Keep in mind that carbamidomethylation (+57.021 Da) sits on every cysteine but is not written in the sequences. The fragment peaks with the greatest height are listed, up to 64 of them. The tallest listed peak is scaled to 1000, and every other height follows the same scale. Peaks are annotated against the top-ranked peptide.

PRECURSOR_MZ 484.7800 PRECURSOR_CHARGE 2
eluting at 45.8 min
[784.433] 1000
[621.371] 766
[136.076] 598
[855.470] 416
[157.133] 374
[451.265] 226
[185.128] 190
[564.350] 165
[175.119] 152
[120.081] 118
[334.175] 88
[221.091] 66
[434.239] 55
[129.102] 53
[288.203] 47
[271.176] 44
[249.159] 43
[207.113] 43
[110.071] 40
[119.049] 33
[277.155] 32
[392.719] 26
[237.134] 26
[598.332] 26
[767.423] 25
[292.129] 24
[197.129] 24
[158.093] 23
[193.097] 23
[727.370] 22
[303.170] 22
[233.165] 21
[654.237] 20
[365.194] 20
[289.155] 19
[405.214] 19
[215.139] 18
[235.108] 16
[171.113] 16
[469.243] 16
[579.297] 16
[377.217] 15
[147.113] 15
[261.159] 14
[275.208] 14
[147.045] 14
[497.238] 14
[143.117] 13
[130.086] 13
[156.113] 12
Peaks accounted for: 136.076 -> imm(Y) | 143.117 -> GL-28 internal | 157.133 -> a2 | 158.093 -> y1-17 | 171.113 -> GL internal | 175.119 -> y1 | 185.128 -> b2 | 193.097 -> YG-28 internal | 207.113 -> AY-28 internal | 221.091 -> YG internal | 235.108 -> AY internal | 249.159 -> LY-28 internal | 271.176 -> y2-17 | 277.155 -> LY internal | 288.203 -> y2 | 292.129 -> AYG internal | 334.175 -> YGL internal | 377.217 -> a4 | 392.719 -> y6^2 | 405.214 -> b4 | 434.239 -> y3-17 | 451.265 -> y3 | 497.238 -> YGLY internal | 564.350 -> y4 | 621.371 -> y5 | 784.433 -> y6 | 855.470 -> y7
Possible sequences:
1. LAYGLYLR, 0.99
Modified residues: none
Formula: C47H73N11O11
Theoretical neutral mass: 967.5491 Da
Cleavages seen: 7 of 7
From protein: PITH domain-containing protein 1 (PITHD1, Q9GZP4)
Location: 27-34
Taxon: Homo sapiens

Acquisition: In terms of species, the sample is from Homo sapiens. Fragmented using HCD.